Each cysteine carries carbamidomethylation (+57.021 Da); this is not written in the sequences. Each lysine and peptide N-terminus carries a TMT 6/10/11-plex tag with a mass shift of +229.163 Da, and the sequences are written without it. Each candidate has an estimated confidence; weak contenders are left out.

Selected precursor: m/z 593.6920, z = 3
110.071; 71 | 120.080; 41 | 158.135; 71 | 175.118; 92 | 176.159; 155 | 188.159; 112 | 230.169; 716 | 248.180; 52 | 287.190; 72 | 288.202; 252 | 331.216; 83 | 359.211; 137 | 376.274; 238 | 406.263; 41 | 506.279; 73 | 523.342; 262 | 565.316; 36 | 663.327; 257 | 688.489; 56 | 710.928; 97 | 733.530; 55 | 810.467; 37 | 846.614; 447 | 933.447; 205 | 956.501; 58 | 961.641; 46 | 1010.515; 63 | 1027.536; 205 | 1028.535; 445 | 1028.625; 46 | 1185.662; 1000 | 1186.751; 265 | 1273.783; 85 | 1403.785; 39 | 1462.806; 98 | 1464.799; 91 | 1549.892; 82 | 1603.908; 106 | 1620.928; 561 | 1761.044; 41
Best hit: EFSPQDIKK
Match probability: 0.99
Molecular formula: C73[13C]12H138N15[15N]3O22; Mass error: -0.3 ppm; Share of listed intensity explained: 37%; Backbone bonds with an ion: 7 of 8; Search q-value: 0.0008; Source protein: Metalloendopeptidase (NEMVEDRAFT_v1g98917, A7RZN5); Protein positions: 167-175; Stretches of unproven order: P4-Q5
Annotation: 120.080 is F immonium | 230.169 is tag ion | 331.216 is a(1) | 359.211 is b(1) | 376.274 is y(1) | 506.279 is b(2) | 565.316 is a(3) | 710.928 is y(8)++ | 733.530 is y(2) | 846.614 is y(3) | 933.447 is b(6) | 961.641 is y(4) | 1186.751 is y(6) | 1273.783 is y(7) | 1403.785 is b(8)

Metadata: Sample species: Nematostella vectensis. Sample conditions: material: decellularized mesoglea (extracellular matrix). The enzyme used for digestion was trypsin. These spectra were measured on Q Exactive.